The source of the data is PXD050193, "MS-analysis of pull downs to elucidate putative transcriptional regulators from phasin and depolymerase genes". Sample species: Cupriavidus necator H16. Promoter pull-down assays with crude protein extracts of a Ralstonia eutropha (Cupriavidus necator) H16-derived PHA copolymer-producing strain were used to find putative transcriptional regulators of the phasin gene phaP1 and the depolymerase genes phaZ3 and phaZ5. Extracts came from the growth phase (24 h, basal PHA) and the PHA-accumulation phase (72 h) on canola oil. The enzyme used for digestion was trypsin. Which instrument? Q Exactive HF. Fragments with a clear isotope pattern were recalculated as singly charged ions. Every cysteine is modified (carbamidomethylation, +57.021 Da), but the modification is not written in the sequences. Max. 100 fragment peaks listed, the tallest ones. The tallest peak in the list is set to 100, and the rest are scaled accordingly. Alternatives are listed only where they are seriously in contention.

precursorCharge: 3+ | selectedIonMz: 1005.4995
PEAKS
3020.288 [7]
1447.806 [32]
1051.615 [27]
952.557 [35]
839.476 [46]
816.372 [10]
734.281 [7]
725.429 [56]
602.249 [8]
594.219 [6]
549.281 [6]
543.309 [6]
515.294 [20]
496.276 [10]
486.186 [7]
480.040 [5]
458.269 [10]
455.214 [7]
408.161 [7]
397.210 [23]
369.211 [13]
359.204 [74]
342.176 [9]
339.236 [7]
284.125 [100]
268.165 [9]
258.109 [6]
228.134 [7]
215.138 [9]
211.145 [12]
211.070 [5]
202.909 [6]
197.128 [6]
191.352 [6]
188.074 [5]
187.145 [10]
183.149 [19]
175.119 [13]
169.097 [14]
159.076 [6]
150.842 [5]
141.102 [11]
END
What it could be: {"ITPIEDM[Oxidation]PYM[Oxidation]ADGTPADIVLNPLGVPSR": 0.90}
Mods: oxidation on M7 and oxidation on M10
Monoisotopic mass: 3013.4777 Da
Precursor neutral mass: 3013.477 Da
Order not fixed by the main ion series: I1-T2, P3-M7, P8-T14, P15-I18, P22-L23, P26-S27
Assigned peaks:
* 141.10 = internal PA-CO
* 159.08 = internal GT
* 169.10 = internal PA
* 175.12 = y1
* 183.15 = internal PI-CO
* 187.15 = a2
* 197.13 = b2-H2O
* 211.15 = internal PI
* 215.14 = b2
* 228.13 = internal LN
* 268.17 = internal PLG
* 284.13 = internal PAD
* 342.18 = y3-NH3
* 359.20 = y3
* 397.21 = internal PADI
* 408.16 = internal M[Oxidation]PY
* 455.21 = internal PIED
* 458.27 = y4
* 496.28 = internal PADIV
* 515.29 = y5
* 594.22 = internal PYM[Oxidation]AD
* 602.25 = internal PIEDM[Oxidation]
* 725.43 = y7
* 816.37 = b7
* 839.48 = y8
* 952.56 = y9
* 1051.62 = y10
* 1447.81 = y14